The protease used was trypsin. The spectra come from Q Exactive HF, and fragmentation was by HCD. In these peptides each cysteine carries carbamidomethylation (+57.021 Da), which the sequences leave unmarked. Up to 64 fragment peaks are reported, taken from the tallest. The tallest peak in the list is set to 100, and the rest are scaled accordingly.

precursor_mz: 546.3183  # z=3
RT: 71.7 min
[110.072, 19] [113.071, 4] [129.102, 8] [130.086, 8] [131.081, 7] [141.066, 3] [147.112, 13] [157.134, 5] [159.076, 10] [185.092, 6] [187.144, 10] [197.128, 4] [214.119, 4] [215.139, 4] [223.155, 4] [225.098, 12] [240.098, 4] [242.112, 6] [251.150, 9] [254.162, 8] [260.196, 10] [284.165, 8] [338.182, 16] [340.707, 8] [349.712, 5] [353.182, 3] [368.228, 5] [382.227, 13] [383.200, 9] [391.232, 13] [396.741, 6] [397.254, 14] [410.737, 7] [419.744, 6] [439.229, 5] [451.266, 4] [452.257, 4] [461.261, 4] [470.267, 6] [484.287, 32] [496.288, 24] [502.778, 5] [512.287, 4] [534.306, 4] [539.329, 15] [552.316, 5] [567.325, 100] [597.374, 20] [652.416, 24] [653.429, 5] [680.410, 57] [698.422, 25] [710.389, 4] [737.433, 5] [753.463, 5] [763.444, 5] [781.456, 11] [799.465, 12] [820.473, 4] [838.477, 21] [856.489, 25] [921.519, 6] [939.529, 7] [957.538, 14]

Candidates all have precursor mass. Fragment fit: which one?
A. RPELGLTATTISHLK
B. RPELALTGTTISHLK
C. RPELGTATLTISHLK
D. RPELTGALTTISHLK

The answer is B.

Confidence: almost certain
Peak labels:
y1	147.11
y2	260.20
y3	397.25
y4	484.29
y5	597.37
y6	698.42
y6++	349.71
y7	799.47
y8	856.49
y9	957.54
b2	254.16
b3	383.20
b4	496.29
b5	567.33
b5++	284.17
b6	680.41
b6++	340.71
b7	781.46
b7++	391.23
b8	838.48
b8++	419.74
b9	939.53
b9++	470.27
y1-H2O	129.10
y1-NH3	130.09
b7-H2O	763.44
b7-H2O++	382.23
b8-H2O	820.47
b8-H2O++	410.74
b9-H2O	921.52
b9-H2O++	461.26
a5	539.33
a6	652.42
a7	753.46
internal-TG-CO	131.08
internal-TG-H2O	141.07
internal-TG	159.08
internal-LT-CO	187.14
internal-LT-H2O	197.13
internal-LT	215.14
internal-HL-CO	223.16
internal-SH	225.10
internal-HL	251.15
internal-ISH	338.18
internal-TISH	439.23
internal-ISHL	451.27
immonium H	110.07